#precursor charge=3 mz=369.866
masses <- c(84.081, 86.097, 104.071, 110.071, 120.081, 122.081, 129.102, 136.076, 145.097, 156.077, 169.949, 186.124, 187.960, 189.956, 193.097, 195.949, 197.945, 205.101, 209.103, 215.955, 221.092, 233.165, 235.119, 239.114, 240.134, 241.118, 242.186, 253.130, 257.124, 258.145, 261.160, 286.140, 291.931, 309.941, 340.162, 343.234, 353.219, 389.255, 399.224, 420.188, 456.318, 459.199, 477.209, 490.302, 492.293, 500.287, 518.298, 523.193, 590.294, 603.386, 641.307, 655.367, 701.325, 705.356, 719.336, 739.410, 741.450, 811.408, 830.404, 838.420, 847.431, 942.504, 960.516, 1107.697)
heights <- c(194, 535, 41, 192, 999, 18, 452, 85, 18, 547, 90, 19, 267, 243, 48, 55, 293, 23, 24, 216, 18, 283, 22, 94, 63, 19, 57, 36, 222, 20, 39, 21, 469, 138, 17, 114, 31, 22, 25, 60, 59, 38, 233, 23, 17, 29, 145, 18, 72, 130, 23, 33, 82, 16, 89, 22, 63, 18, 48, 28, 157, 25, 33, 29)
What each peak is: y1 +H 156.077, y2 +T 257.124, y3 +Y 420.188, y4 +G 477.209, y5 +I 590.294, y6 +E 719.336, y7 +K 847.431, y8 +I 960.516, b2 +FI 261.160, b3 +K 389.255, b4 +E 518.298, y2-H2O 239.114, y4-H2O 459.199, y6-H2O 701.325, y7-NH3 830.404, y8-H2O 942.504, b3-H2O²⁺ 186.124, b4-H2O 500.287, a2 233.165, a4 490.302, int(GY-CO) 193.097, int(GY) 221.092, int(KE-H2O) 240.134, int(IK) 242.186, int(KE) 258.145, imm K-NH3 84.081, imm L/I 86.097, imm H 110.071, imm F 120.081, imm Y 136.076
Top candidate: FIKEIGYTH
Posterior probability: 0.99
Alternative assignments: none found
Modifications: none; Formula: C53H78N12O14; Monoisotopic mass: 1106.5760 Da; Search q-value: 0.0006; Source protein: Replication factor C subunit 2 (RFC2, P35250); Location: 316-324; Taxon: Homo sapiens; Precursor neutral mass: 1106.576 Da; Order not fixed by the main ion series: none

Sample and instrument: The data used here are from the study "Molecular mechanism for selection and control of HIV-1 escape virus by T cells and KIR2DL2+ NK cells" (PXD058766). Species in the dataset: Homo sapiens and Human immunodeficiency virus 1. Sample conditions: strain: CD4.221-C*12:02; material: B lymphoblastoid cells; treatment: HIV-1 NL4-3 PolV472A infection; genotype: virus Pol V472A mutant; time: 3 days post infection; extract: HLA class I peptides (W6/32 immunoprecipitation); fraction: odd fraction pool. The peptides under study were measured in the absence of a protease digestion step. Measurements were performed with Q Exactive HF as the instrument.